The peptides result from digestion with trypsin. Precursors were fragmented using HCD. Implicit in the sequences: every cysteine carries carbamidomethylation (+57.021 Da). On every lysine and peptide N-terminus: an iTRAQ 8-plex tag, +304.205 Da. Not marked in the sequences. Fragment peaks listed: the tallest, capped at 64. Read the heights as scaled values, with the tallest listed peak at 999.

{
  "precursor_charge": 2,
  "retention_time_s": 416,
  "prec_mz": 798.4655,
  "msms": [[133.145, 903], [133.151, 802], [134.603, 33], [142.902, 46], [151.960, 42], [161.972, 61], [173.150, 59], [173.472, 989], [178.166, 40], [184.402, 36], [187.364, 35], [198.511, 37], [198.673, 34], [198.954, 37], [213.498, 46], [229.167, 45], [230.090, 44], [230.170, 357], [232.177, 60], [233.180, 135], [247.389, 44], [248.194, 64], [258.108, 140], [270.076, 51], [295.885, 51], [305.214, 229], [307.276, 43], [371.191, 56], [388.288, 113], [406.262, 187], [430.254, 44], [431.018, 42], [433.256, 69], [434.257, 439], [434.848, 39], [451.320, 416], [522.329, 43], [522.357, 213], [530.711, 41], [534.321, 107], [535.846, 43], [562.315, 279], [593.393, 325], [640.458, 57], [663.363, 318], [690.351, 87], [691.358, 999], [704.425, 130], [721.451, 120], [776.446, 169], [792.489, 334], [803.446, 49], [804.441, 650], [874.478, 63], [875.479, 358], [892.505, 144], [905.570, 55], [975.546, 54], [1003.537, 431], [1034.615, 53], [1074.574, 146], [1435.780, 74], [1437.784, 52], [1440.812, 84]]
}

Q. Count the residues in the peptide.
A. It contains 9 residues.

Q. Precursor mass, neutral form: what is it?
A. Applying (m/z − 1.00728) × 2 yields 1594.916 Da.

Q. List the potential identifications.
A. EQEIAQAAK
ID confidence: 99%

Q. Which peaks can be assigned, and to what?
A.
mz,ion
258.108,QE internal
305.214,whole tag
371.191,QEI internal
406.262,a1
434.257,b1
451.320,y1
522.357,y2
534.321,a2
562.315,b2
593.393,y3
663.363,a3
691.358,b3
704.425,y4-NH3
721.451,y4
776.446,a4
792.489,y5
804.441,b4
875.479,b5
905.570,y6
975.546,a6
1003.537,b6
1034.615,y7
1074.574,b7

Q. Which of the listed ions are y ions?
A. y1, y2, y3, y4, y5, y6 and y7.

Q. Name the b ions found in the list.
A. b1, b2, b3, b4, b5, b6 and b7.

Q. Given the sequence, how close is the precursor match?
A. Taking 798.4643 as the calculated m/z, the error equals +1.5 ppm.